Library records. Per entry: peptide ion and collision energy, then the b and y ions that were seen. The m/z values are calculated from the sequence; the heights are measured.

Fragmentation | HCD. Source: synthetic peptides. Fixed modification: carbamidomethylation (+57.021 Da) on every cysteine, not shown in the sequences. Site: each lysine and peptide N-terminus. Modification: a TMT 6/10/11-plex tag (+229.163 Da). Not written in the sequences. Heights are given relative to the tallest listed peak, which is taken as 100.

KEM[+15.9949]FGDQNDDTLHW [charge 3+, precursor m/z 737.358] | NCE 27
205.097: 6.2 y1
342.156: 100.0 y2
358.739: 8.3 b2 2+
432.257: 4.2 b3 2+
455.240: 6.2 y3
505.791: 4.2 b4 2+
534.302: 4.2 b5 2+
556.288: 10.4 y4
591.815: 29.2 b6 2+
655.844: 6.2 b7 2+
671.315: 6.2 y5
712.866: 6.2 b8 2+
770.379: 18.8 b9 2+
827.893: 33.3 b10 2+
878.417: 47.9 b11 2+
934.959: 66.7 b12 2+
1028.443: 6.2 y8

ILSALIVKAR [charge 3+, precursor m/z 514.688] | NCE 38
175.119: 68.0 y1
246.156: 13.0 y2
302.211: 6.0 y3 2+
343.254: 44.0 b1
351.745: 13.0 y4 2+
408.287: 10.0 y5 2+
456.338: 26.0 b2
464.829: 9.0 y6 2+
500.347: 16.0 y7 2+
543.370: 36.0 b3
543.863: 31.0 y8 2+
600.406: 100.0 y9 2+
603.414: 15.0 y3
614.407: 85.0 b4
648.955: 50.0 b8 2+
684.473: 39.0 b9 2+
702.482: 21.0 y4
727.492: 83.0 b5
815.566: 19.0 y5
840.576: 18.0 b6
928.651: 8.0 y6
939.644: 5.0 b7
999.688: 4.0 y7
1086.720: 12.0 y8
1199.804: 9.0 y9

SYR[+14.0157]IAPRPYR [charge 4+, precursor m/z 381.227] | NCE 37
175.119: 63.0 y1
218.121: 14.0 y3 2+
317.202: 34.0 b1
325.695: 56.0 b3 2+
338.182: 32.0 y2
344.698: 22.0 y5 2+
348.214: 5.0 y8 3+
363.224: 11.0 b7 3+
380.217: 38.0 y6 2+
382.237: 20.0 b4 2+
402.568: 4.0 y9 3+
417.755: 47.0 b5 2+
435.235: 100.0 y3
436.759: 41.0 y7 2+
466.282: 3.0 b6 2+
480.266: 20.0 b2
521.817: 14.0 y8 2+
591.336: 2.0 y4
688.389: 2.0 y5
759.426: 2.0 y6

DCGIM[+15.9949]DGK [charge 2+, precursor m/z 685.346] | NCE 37
345.197: 30.0 b1
376.276: 7.0 y1
433.297: 100.0 y2
505.228: 10.0 b2
548.324: 14.0 y3
562.249: 17.0 b3
675.333: 26.0 b4
695.360: 4.0 y4
865.465: 2.0 y6
937.396: 12.0 b6
994.417: 2.0 b7
1025.496: 4.0 y7

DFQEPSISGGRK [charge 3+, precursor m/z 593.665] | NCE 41
323.714: 5.0 y4 2+
345.197: 79.0 b1
367.230: 7.0 y5 2+
376.276: 57.0 y1
423.772: 8.0 y6 2+
467.288: 4.0 y7 2+
492.266: 42.0 b2
515.814: 89.0 y8 2+
580.335: 7.0 y9 2+
620.324: 77.0 b3
644.365: 9.0 y10 2+
646.420: 7.0 y4
702.359: 7.0 b11 2+
717.899: 26.0 y11 2+
733.452: 19.0 y5
749.367: 100.0 b4
846.536: 6.0 y6
1030.621: 58.0 y8
1159.663: 11.0 y9
1247.611: 3.0 b10

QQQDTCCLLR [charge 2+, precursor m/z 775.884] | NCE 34
175.119: 91.0 y1
288.203: 14.0 y2
358.229: 62.0 b1
401.287: 14.0 y3
486.287: 39.0 b2
561.318: 13.0 y4
614.346: 25.0 b3
721.348: 12.0 y5
729.373: 66.0 b4
822.396: 100.0 y6
830.421: 26.0 b5
937.423: 14.0 y7
990.451: 27.0 b6
1065.482: 14.0 y8
1150.482: 22.0 b7
1193.540: 20.0 y9
1263.566: 8.0 b8

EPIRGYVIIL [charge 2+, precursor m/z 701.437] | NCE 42
132.102: 10.0 y1
245.186: 23.0 y2
359.213: 74.0 b1
391.740: 13.0 b5 2+
456.266: 7.0 b2
473.271: 56.0 b6 2+
522.806: 100.0 b7 2+
569.350: 26.0 b3
579.348: 61.0 b8 2+
635.890: 12.0 b9 2+
725.451: 3.0 b4
782.472: 7.0 b5
833.524: 3.0 y7
945.536: 12.0 b6
1043.661: 59.0 y9
1157.688: 14.0 b8

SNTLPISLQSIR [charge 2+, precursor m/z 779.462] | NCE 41
175.119: 55.0 y1
288.203: 12.0 y2
317.202: 25.0 b1
375.235: 8.0 y3
431.245: 38.0 b2
503.294: 10.0 y4
532.293: 82.0 b3
616.378: 9.0 y5
645.377: 100.0 b4
703.410: 12.0 y6
742.430: 8.0 b5
816.494: 6.0 y7
855.514: 15.0 b6
913.547: 71.0 y8
942.546: 19.0 b7
1026.631: 18.0 y9
1055.630: 4.0 b8
1127.678: 11.0 y10
1241.721: 13.0 y11
1270.720: 2.0 b10